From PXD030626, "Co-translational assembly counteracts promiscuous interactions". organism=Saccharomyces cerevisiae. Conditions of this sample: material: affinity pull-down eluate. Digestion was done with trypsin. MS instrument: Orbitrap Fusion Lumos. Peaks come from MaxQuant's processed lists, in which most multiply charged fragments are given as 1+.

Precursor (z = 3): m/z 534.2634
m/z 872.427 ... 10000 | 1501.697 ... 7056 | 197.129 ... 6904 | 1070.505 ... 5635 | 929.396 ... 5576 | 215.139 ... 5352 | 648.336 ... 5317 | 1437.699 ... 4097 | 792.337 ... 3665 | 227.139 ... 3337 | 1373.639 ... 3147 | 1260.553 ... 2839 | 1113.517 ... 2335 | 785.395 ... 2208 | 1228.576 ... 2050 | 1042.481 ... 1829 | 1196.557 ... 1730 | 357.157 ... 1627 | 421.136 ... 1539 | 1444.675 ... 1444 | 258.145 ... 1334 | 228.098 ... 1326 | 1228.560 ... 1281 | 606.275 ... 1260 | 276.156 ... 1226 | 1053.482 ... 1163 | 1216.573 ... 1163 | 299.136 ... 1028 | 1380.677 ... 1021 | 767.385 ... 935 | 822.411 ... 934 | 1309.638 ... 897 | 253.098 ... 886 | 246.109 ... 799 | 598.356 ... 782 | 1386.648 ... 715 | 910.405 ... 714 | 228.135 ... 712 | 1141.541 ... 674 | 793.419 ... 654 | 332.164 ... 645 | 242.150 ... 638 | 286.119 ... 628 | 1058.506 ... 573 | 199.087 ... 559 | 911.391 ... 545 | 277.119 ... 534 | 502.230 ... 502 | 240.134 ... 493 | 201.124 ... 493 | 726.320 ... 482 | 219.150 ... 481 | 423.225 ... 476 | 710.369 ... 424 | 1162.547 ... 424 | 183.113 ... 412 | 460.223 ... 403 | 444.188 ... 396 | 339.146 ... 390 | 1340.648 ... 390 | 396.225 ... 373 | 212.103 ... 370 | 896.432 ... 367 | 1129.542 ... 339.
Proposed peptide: VGALM(ox)ALHGEGSGEEK (0.90)
Modifications: oxidation on M5
Monoisotopic mass: 1599.7563 Da
Precursor mass error: +7.5 ppm
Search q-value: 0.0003
Precursor neutral mass: 1599.768 Da
Order taken from the database: G9-E10, G11-E14, E15-K16
Fragment ions:
m/z 872.427 ... 10000 "unknown" | 1501.697 ... 7056 "y15" | 197.129 ... 6904 "unknown" | 1070.505 ... 5635 "unknown" | 929.396 ... 5576 "y9" | 215.139 ... 5352 "unknown" | 648.336 ... 5317 "unknown" | 1437.699 ... 4097 "y15-64" | 792.337 ... 3665 "y8" | 227.139 ... 3337 "unknown" | 1373.639 ... 3147 "y13" | 1260.553 ... 2839 "y12" | 1113.517 ... 2335 "y11" | 785.395 ... 2208 "unknown" | 1228.576 ... 2050 "unknown" | 1042.481 ... 1829 "y10" | 1196.557 ... 1730 "y12-64" | 357.157 ... 1627 "unknown" | 421.136 ... 1539 "unknown" | 1444.675 ... 1444 "y14" | 258.145 ... 1334 "y2-18" | 228.098 ... 1326 "unknown" | 1228.560 ... 1281 "unknown" | 606.275 ... 1260 "y6" | 276.156 ... 1226 "y2" | 1053.482 ... 1163 "unknown" | 1216.573 ... 1163 "unknown" | 299.136 ... 1028 "unknown" | 1380.677 ... 1021 "y14-64" | 767.385 ... 935 "unknown" | 822.411 ... 934 "unknown" | 1309.638 ... 897 "y13-64" | 253.098 ... 886 "unknown" | 246.109 ... 799 "unknown" | 598.356 ... 782 "unknown" | 1386.648 ... 715 "unknown" | 910.405 ... 714 "unknown" | 228.135 ... 712 "b3" | 1141.541 ... 674 "unknown" | 793.419 ... 654 "unknown" | 332.164 ... 645 "internal-ALM(ox)" | 242.150 ... 638 "internal-GAL" | 286.119 ... 628 "unknown" | 1058.506 ... 573 "unknown" | 199.087 ... 559 "unknown" | 911.391 ... 545 "y9-18" | 277.119 ... 534 "unknown" | 502.230 ... 502 "unknown" | 240.134 ... 493 "unknown" | 201.124 ... 493 "unknown" | 726.320 ... 482 "unknown" | 219.150 ... 481 "unknown" | 423.225 ... 476 "unknown" | 710.369 ... 424 "unknown" | 1162.547 ... 424 "unknown" | 183.113 ... 412 "unknown" | 460.223 ... 403 "unknown" | 444.188 ... 396 "unknown" | 339.146 ... 390 "unknown" | 1340.648 ... 390 "unknown" | 396.225 ... 373 "unknown" | 212.103 ... 370 "unknown" | 896.432 ... 367 "unknown" | 1129.542 ... 339 "unknown".